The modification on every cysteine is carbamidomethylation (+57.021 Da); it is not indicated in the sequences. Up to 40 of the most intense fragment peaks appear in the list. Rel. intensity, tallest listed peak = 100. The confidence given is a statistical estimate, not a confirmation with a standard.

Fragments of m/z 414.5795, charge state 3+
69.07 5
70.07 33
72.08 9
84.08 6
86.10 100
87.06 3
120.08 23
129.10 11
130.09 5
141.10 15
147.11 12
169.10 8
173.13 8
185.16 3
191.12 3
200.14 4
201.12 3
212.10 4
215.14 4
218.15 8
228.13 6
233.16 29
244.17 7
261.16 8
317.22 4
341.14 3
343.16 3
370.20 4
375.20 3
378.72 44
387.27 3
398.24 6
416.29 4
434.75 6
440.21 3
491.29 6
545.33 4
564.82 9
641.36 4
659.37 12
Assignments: 147.11 [y1], 244.17 [y2], 398.24 [y4], 641.36 [y6], 434.75 [y8^2], 491.29 [y9^2], 564.82 [y10^2], 261.16 [b2], 129.10 [y1-H2O], 130.09 [y1-NH3], 233.16 [a2], 200.14 [internal IN-CO], 228.13 [internal IN], 343.16 [internal NLD], 375.20 [internal FIN], 70.07 [immonium P], 84.08 [immonium K-NH3], 86.10 [immonium L/I], 87.06 [immonium N], 120.08 [immonium F]
Top candidate: IFINLDKPGPK, 0.99
Monoisotopic mass: 1240.7180 Da
Share of listed intensity explained: 65%
Bond coverage: 7 of 10
Neutral mass: 1240.717 Da

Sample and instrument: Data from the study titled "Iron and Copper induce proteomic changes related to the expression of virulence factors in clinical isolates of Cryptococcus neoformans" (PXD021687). The sample comes from Cryptococcus neoformans VNI. The sample: strain: clinical isolate 2807 (VNI); material: cytoplasmic protein extract of yeast cells; medium: minimal medium. Protease: trypsin. The peptides were measured on Q Exactive HF.